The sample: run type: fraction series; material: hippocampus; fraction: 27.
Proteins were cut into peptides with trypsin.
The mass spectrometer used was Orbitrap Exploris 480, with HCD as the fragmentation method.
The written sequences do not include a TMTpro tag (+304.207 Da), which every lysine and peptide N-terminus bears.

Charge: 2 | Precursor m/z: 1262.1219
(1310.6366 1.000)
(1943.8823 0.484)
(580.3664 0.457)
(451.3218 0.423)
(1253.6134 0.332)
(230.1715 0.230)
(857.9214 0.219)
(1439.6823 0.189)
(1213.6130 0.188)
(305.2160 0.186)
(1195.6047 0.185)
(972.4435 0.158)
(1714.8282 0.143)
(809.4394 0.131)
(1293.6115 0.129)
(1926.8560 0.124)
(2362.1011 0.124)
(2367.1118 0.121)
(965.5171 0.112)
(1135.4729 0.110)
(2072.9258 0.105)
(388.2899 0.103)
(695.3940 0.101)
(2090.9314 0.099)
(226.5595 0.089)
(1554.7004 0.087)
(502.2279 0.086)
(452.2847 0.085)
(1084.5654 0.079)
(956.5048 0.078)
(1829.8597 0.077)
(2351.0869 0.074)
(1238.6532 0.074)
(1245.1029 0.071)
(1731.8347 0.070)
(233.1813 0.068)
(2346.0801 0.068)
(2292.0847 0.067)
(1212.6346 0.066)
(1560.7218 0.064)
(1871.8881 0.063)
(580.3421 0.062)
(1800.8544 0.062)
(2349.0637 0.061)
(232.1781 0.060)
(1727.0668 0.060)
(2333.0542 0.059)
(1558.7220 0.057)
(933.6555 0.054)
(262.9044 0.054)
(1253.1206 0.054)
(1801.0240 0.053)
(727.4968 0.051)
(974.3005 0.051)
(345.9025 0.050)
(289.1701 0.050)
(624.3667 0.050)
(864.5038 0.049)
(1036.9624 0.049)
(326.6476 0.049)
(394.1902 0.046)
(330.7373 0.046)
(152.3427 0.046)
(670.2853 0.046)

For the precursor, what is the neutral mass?
It comes to 2522.229 Da, via (m/z − 1.00728) × 2.

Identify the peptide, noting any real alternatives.
FQNDRTEDEQFNDEK - secure, 99%

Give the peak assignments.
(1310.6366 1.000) b_8
(1943.8823 0.484) b_13
(580.3664 0.457) y_2
(451.3218 0.423) y_1
(1253.6134 0.332) precursor-NH3^2
(230.1715 0.230) unknown
(857.9214 0.219) y_11^2
(1439.6823 0.189) b_9
(1213.6130 0.188) y_7
(305.2160 0.186) intact tag
(1195.6047 0.185) b_7
(972.4435 0.158) b_13^2
(1714.8282 0.143) unknown
(809.4394 0.131) y_4
(1293.6115 0.129) b_8-NH3
(1926.8560 0.124) b_13-NH3
(2362.1011 0.124) unknown
(2367.1118 0.121) unknown
(965.5171 0.112) b_5
(1135.4729 0.110) unknown
(2072.9258 0.105) b_14
(388.2899 0.103) unknown
(695.3940 0.101) y_3
(2090.9314 0.099) unknown
(226.5595 0.089) unknown
(1554.7004 0.087) unknown
(502.2279 0.086) int DRTE
(452.2847 0.085) b_1
(1084.5654 0.079) y_6
(956.5048 0.078) y_5
(1829.8597 0.077) y_12
(2351.0869 0.074) unknown
(1238.6532 0.074) unknown
(1245.1029 0.071) unknown
(1731.8347 0.070) unknown
(233.1813 0.068) unknown
(2346.0801 0.068) unknown
(2292.0847 0.067) unknown
(1212.6346 0.066) unknown
(1560.7218 0.064) unknown
(1871.8881 0.063) unknown
(580.3421 0.062) b_2
(1800.8544 0.062) unknown
(2349.0637 0.061) unknown
(232.1781 0.060) unknown
(1727.0668 0.060) unknown
(2333.0542 0.059) unknown
(1558.7220 0.057) y_10
(933.6555 0.054) unknown
(262.9044 0.054) unknown
(1253.1206 0.054) precursor-H2O^2
(1801.0240 0.053) unknown
(727.4968 0.051) unknown
(974.3005 0.051) unknown
(345.9025 0.050) unknown
(289.1701 0.050) unknown
(624.3667 0.050) unknown
(864.5038 0.049) unknown
(1036.9624 0.049) b_14^2
(326.6476 0.049) unknown
(394.1902 0.046) unknown
(330.7373 0.046) unknown
(152.3427 0.046) unknown
(670.2853 0.046) unknown

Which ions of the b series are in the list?
b1, b2, b5, b7, b8, b9, b13 and b14.

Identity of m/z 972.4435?
m/z 972.4435: b_13^2, the first 13 residues (FQNDRTEDEQFND), charge 2+.

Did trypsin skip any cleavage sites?
1, on the C-terminal side of R5.

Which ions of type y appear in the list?
y1, y2, y3, y4, y5, y6, y7, y10, y11 and y12.